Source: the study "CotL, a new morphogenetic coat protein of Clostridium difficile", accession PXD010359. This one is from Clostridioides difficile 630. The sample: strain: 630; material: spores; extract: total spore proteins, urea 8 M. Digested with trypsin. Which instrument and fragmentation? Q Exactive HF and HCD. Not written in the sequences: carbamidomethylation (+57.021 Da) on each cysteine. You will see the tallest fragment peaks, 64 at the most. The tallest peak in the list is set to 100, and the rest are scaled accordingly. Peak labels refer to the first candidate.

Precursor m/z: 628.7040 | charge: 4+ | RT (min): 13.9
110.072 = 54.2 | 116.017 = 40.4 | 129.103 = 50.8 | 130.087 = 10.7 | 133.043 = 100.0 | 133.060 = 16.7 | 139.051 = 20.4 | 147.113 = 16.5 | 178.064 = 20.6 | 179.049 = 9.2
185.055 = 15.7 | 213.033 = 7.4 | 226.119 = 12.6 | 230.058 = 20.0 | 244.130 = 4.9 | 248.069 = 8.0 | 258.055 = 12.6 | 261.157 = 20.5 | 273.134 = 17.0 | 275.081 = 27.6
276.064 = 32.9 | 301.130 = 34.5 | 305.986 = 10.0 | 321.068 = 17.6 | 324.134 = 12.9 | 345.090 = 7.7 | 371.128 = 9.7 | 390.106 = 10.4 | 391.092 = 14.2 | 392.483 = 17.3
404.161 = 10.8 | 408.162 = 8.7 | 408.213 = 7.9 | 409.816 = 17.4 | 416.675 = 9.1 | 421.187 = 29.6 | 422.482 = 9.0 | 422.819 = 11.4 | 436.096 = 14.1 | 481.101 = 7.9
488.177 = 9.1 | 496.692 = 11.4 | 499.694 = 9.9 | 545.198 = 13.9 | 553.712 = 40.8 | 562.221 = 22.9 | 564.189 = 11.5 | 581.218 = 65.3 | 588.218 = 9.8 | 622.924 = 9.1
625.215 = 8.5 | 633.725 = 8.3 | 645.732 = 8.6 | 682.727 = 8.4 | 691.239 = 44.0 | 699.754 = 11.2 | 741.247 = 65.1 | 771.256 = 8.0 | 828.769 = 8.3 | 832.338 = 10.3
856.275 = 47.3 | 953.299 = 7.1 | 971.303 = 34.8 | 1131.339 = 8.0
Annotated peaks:
147.113  y1 +K
261.157  y2 +N
421.187  y3 +C
581.218  y4 +C
741.247  y5 +C
371.128  y5^2
856.275  y6 +D
971.303  y7 +D
1131.339  y8 +C
301.130  b2 +HY
832.338  b6
416.675  b6^2
496.692  b7^2 +C
553.712  b8^2 +N
633.725  b9^2 +C
422.819  b9^3
691.239  b10^2 +D
771.256  b11^2 +C
828.769  b12^2 +D
129.103  y1-H2O
130.087  y1-NH3
244.130  y2-NH3
404.161  y3-NH3
564.189  y4-NH3
953.299  y7-H2O
408.162  b6-NH3^2
488.177  b7-NH3^2
545.198  b8-NH3^2
625.215  b9-NH3^2
682.727  b10-NH3^2
273.134  a2
248.069  int CD-CO
275.081  int CN
276.064  int CD
321.068  int CC
390.106  int NCD
391.092  int DCD
436.096  int CDC
481.101  int CCC
110.072  Imm-H
133.043  Imm-C(cam)
Rank 1: HYKECNCNCDCDDCCCNK
Conf.: 0.99
Runners-up: nothing close
Mods: only the fixed ones; Elemental formula: C91H138N32O38S7; Precursor mass error: -1.0 ppm; Explained intensity: 74%; Protein match: Spore coat protein CotA (cotA, Q186G8); Location: 229-246; Organism: Clostridioides difficile; Order not shown by the fragments: H1-Y2, K3-N6